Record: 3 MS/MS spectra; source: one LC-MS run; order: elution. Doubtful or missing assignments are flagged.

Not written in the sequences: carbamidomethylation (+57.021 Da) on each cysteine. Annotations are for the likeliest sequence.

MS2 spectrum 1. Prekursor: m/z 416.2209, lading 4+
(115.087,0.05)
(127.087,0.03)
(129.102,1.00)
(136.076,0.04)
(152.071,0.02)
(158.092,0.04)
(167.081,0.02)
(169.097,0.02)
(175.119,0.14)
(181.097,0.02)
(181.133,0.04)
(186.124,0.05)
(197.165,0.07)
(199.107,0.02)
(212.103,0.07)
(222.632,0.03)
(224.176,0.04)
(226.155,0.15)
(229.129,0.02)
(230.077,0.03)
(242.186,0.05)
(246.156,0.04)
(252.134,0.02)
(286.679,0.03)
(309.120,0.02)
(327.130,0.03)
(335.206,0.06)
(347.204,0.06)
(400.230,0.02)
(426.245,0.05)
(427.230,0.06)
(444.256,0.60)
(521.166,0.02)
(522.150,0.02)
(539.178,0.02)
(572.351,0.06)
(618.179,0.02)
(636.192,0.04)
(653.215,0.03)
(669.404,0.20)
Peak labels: 175.12 (y1 +R), 246.16 (y2 +A), 347.20 (y3 +T), 444.26 (y4 +P), 222.63 (y4(2+)), 572.35 (y5 +K), 286.68 (y5(2+)), 669.40 (y6 +P), 335.21 (y6(2+)), 242.19 (b2 +KI), 158.09 (y1-17), 229.13 (y2-17), 426.25 (y4-18), 427.23 (y4-17), 224.18 (b2-18), 181.10 (internal PT-18), 199.11 (internal PT), 226.16 (internal PK), 230.08 (internal DN), 653.22 (internal PN(-17.03)DNDN)
First choice: KIPN(-17.03)DNDNVPKPTAR
Estimated confidence: 25%
Not ruled out: KIPNDNDN(-17.03)VPKPTAR, 25%; KIPNDN(-17.03)DNVPKPTAR, 25%
Same sequence; the site is what is uncertain.

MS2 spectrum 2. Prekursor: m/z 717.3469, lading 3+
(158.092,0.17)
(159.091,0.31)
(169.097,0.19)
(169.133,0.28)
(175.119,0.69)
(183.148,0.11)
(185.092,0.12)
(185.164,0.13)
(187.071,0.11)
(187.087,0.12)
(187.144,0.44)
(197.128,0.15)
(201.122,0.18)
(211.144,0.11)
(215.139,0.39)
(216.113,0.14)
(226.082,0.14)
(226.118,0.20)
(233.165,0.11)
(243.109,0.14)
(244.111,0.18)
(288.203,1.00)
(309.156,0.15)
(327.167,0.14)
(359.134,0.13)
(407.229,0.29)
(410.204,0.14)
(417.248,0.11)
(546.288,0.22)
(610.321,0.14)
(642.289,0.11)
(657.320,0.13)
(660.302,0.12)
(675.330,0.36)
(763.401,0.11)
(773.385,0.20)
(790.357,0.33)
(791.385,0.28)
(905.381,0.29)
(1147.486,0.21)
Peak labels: -
First choice: no peptide assigned

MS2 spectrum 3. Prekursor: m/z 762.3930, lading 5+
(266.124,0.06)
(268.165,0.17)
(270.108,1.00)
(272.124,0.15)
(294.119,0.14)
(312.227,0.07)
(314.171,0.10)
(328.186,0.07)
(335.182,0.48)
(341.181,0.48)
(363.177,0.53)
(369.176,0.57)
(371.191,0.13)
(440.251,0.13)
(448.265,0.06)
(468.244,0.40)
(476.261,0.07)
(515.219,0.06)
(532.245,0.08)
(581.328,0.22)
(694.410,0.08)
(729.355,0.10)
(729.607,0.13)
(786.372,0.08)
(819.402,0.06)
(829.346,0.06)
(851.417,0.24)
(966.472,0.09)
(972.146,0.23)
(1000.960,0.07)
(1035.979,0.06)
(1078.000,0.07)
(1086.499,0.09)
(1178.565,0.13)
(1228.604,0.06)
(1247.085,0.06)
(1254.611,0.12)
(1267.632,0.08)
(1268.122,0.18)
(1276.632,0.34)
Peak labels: -
First choice: no peptide assigned

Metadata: The peptides result from digestion with trypsin. Fragmented by HCD.